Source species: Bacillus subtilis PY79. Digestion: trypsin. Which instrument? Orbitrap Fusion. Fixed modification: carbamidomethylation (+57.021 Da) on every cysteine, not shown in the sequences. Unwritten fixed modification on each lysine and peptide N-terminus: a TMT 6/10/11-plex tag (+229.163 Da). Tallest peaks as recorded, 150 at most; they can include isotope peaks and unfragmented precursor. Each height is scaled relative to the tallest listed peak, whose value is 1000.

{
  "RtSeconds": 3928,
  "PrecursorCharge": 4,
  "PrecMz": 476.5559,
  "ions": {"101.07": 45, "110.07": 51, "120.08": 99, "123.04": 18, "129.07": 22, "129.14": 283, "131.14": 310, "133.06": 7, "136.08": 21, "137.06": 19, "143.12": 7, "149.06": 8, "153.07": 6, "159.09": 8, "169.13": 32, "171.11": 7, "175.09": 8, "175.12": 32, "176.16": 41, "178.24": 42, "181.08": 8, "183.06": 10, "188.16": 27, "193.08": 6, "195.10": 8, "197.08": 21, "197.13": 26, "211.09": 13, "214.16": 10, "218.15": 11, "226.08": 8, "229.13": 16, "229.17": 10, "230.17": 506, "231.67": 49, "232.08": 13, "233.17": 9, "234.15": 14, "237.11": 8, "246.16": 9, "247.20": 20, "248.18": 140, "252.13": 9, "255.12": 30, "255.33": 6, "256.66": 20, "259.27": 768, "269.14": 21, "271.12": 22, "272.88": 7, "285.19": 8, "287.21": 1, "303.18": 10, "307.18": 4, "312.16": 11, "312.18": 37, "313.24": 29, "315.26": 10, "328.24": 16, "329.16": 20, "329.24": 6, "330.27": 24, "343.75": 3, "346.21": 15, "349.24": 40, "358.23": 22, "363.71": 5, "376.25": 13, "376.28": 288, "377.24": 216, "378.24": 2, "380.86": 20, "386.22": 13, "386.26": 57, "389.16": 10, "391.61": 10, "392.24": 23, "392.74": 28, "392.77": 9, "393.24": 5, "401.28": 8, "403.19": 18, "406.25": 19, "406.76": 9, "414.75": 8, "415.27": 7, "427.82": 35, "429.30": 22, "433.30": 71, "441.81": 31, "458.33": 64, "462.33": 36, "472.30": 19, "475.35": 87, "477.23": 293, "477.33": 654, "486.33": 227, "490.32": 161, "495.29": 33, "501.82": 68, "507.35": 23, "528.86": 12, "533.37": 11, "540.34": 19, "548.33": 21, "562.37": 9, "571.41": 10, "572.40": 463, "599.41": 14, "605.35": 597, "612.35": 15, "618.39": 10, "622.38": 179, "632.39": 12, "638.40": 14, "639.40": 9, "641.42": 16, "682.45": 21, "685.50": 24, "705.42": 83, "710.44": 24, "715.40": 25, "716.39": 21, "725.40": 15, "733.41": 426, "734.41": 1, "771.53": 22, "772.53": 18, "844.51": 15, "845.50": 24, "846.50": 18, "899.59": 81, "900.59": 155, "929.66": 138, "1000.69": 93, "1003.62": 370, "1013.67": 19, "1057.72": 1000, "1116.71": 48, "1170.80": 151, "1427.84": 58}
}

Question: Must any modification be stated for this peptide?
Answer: No, nothing to report.

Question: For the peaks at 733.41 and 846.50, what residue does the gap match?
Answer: Here the gap is 113.09, a match for leucine or isoleucine (L/I) with its residue mass of 113.08.

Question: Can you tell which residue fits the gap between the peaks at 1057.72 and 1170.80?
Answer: The gap is 113.08, which matches leucine or isoleucine (L/I), residue mass 113.08.

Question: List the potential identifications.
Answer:
1. FIDQLGAKPVK: 0.99

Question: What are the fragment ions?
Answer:
immonium Q 101.07
immonium F 120.08
GA internal 129.07
reporter ion 129.14
reporter ion 131.14
LG-28 internal 143.12
PV-28 internal 169.13
LG internal 171.11
PV internal 197.13
whole tag 230.17
a1 349.24
y1 376.28
b1 377.24
b1 M+1 378.24
AK internal 429.30
a2 462.33
parent-17(4+) 472.30
GAK internal 486.33
b2 490.32
y3 572.40
LGAK internal 599.41
b3 605.35
y8-17(2+) 641.42
a4 705.42
b4-18 715.40
b4-17 716.39
b4 733.41
b4 M+1 734.41
b5 846.50
y4 929.66
y5 1000.69
y6 1057.72
y7 1170.80

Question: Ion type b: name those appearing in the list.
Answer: b1, b2, b3, b4 and b5.